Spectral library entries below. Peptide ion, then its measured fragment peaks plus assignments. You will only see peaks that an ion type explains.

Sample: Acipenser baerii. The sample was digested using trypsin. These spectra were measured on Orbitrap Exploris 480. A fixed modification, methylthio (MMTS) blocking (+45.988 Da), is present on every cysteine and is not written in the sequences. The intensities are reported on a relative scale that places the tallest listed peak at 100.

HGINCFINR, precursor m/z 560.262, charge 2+
110.071 100 immonium H
167.093 9 a2
175.119 13 y1
195.088 38 b2
280.177 2 a3
290.161 10 b3-H2O
308.172 7 b3
698.313 10 y5
812.352 30 y6
925.441 27 y7
982.461 96 y8
Conf.: 0.99

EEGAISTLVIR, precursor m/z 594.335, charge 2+
102.053 7 a1
231.097 17 a2
241.083 19 b2-H2O
288.204 5 y2
298.103 24 b3-H2O
316.113 6 b3
369.141 15 b4-H2O
601.403 17 y5
688.435 100 y6
801.520 47 y7
872.559 7 y8
929.578 45 y9
Conf.: 0.99

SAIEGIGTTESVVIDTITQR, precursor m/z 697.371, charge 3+
101.070 41 immonium Q
159.077 14 b2
175.119 41 y1
303.179 11 y2
404.224 22 y3
458.223 14 b5
517.312 15 y4
571.306 12 b6
618.361 52 y5
733.383 100 y6
846.467 86 y7
945.538 67 y8
Conf.: 0.99

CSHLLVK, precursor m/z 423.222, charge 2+
110.071 100 immonium H
122.010 19 a1
130.084 65 y1-NH3
209.040 12 a2
228.168 7 y4-NH3 2+
305.209 24 y5 2+
338.184 8 int SHL
348.724 11 y6 2+
356.083 11 b3-H2O
374.094 47 b3
451.270 11 int SHLL
459.183 12 a4
463.305 10 int HLLV
472.349 16 y4
487.180 40 b4
600.266 27 b5
609.403 11 y5
696.446 15 y6
Conf.: 0.99